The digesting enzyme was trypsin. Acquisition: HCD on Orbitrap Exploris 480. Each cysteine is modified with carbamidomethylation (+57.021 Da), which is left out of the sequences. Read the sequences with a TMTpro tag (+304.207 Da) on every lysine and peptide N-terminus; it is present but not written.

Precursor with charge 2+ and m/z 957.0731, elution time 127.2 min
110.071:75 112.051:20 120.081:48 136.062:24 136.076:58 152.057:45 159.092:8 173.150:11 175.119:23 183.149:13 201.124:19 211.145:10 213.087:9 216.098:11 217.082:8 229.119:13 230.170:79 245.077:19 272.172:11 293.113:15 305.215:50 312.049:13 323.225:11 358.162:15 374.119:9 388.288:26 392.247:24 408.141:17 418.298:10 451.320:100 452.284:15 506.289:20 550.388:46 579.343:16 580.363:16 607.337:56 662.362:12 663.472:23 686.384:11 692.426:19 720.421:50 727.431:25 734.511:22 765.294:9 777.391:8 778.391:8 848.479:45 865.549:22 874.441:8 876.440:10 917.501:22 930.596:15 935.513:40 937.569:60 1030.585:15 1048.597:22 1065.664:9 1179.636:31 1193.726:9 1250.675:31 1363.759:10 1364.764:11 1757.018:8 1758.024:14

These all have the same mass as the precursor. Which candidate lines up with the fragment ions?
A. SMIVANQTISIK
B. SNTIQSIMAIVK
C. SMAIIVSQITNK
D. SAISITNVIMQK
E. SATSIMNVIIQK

SNTIQSIMAIVK (B).

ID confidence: 0.99
Explained peaks:
- y1, 451.32
- y2, 550.39
- y3, 663.47
- y4, 734.51
- y5, 865.55
- y7, 1065.66
- y8, 1193.73
- b1, 392.25
- b2, 506.29
- b3, 607.34
- b4, 720.42
- b5, 848.48
- b6, 935.51
- b7, 1048.60
- b8, 1179.64
- b9, 1250.68
- b10, 1363.76
- b6-H2O, 917.50
- b7-H2O, 1030.59
- a3, 579.34
- a4, 692.43
- intact tag, 305.22
- b10 isotope, 1364.76